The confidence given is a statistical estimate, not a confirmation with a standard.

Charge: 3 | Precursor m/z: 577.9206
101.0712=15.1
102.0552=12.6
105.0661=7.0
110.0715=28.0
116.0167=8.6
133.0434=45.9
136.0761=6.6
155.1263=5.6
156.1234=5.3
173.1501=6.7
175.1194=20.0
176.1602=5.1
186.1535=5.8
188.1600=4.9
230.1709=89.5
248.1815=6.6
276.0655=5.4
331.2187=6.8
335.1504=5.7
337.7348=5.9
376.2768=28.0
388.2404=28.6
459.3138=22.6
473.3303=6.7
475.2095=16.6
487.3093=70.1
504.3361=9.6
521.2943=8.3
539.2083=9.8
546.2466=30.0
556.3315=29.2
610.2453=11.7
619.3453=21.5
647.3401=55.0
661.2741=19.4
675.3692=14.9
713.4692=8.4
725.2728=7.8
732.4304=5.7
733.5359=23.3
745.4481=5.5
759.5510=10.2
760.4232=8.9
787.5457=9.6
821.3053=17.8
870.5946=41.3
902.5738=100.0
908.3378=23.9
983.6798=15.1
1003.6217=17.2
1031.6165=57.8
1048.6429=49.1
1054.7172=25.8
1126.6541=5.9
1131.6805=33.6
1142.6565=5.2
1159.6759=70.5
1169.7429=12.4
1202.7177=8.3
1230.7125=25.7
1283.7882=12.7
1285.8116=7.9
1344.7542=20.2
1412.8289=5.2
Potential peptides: {"[TMT6plex]-TGVC[Carbamidomethyl]ISC[Carbamidomethyl]DAGM[Oxidation]C[Carbamidomethyl]R": "confident"}
Modifications: a TMT 6/10/11-plex tag on the N-terminus, carbamidomethylation on C4, carbamidomethylation on C7, oxidation on M11 and carbamidomethylation on C12 | Formula: C63[13C]4H115N20[15N]O24S4 | Calculated mass: 1730.7411 Da | Precursor mass error: -0.7 ppm | Intensity explained: 39% | Cleavages seen: 10 of 12 | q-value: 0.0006 | Protein's organism: Homo sapiens | Precursor neutral mass: 1730.740 Da | Order taken from the database: S6-C7, G10-M11
Fragment matches:
175.1194  y1
335.1504  y2
539.2083  y4
610.2453  y5
725.2728  y6
331.2187  b1
388.2404  b2
487.3093  b3
647.3401  b4
760.4232  b5
475.2095  y4-CH4SO
546.2466  y5-CH4SO
661.2741  y6-CH4SO
821.3053  y7-CH4SO
908.3378  y8-CH4SO
459.3138  a3
619.3453  a4
732.4304  a5
133.0434  imm C(cam)
230.1709  intact tag

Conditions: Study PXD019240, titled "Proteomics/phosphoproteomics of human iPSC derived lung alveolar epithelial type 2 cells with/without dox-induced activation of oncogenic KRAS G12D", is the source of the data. Sample source (organism): Homo sapiens. Sample details: strain: iPSC line with NKX2-1 GFP and SFTPC tdTomato reporters; material: iPSC-derived alveolar epithelial type 2 cells; genotype: doxycycline-inducible KRAS G12D in AAVS1; extract: whole proteome; tmt mix: doxycycline vs vehicle. Peptides were generated by digestion with trypsin. The mass spectrometer was Q Exactive HF-X. Fragments with a clear isotope pattern were recalculated as singly charged ions.